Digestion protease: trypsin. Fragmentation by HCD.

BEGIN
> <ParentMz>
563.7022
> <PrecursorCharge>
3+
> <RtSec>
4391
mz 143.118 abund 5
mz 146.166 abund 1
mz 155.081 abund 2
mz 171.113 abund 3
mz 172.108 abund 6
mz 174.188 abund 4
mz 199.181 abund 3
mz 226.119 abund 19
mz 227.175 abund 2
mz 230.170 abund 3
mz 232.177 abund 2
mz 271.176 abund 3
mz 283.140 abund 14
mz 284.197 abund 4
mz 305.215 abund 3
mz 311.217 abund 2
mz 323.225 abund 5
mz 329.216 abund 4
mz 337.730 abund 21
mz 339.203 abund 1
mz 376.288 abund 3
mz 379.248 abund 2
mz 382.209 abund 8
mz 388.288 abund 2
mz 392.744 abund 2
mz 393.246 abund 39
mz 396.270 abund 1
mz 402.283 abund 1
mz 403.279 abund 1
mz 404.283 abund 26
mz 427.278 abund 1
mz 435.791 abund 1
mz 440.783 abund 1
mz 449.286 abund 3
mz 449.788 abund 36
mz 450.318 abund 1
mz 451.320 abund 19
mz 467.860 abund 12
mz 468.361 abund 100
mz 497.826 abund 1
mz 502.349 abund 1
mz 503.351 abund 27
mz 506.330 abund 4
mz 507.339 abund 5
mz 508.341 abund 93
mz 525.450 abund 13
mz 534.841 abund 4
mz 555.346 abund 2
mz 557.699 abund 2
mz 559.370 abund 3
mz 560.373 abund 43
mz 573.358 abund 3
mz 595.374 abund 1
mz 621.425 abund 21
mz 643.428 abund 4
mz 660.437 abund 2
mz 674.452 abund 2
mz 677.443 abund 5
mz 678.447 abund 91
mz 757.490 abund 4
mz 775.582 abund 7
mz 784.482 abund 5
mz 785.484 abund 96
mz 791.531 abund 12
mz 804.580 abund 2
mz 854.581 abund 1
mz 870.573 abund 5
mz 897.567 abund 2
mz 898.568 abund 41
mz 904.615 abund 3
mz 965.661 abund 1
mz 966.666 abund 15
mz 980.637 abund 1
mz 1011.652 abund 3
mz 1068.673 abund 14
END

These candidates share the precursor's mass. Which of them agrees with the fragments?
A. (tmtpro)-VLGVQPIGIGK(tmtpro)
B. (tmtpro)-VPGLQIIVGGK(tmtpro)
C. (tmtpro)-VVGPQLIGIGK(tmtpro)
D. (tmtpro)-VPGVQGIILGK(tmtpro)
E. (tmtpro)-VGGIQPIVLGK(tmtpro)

Best fit: C
Matched ions (b and y): 11 for A, 3 for B, 15 for C, 8 for D and 6 for E.

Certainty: very strong
Peak labels: [(451.320, "y1"), (508.341, "y2"), (621.425, "y3"), (311.217, "y3++"), (678.447, "y4"), (791.531, "y5"), (396.270, "y5++"), (904.615, "y6"), (404.283, "b1"), (503.351, "b2"), (560.373, "b3"), (785.484, "b5"), (898.568, "b6"), (1011.652, "b7"), (1068.673, "b8"), (660.437, "y4-H2O"), (376.288, "a1"), (757.490, "a5"), (870.573, "a6"), (557.699, "p-H2O+++"), (143.118, "int. IG-CO"), (155.081, "int. GP"), (171.113, "int. IG"), (199.181, "int. LI-CO"), (226.119, "int. PQ"), (227.175, "int. LI"), (283.140, "int. GPQ"), (284.197, "int. LIG"), (339.203, "int. PQL"), (382.209, "int. VGPQ"), (305.215, "cleaved tag")]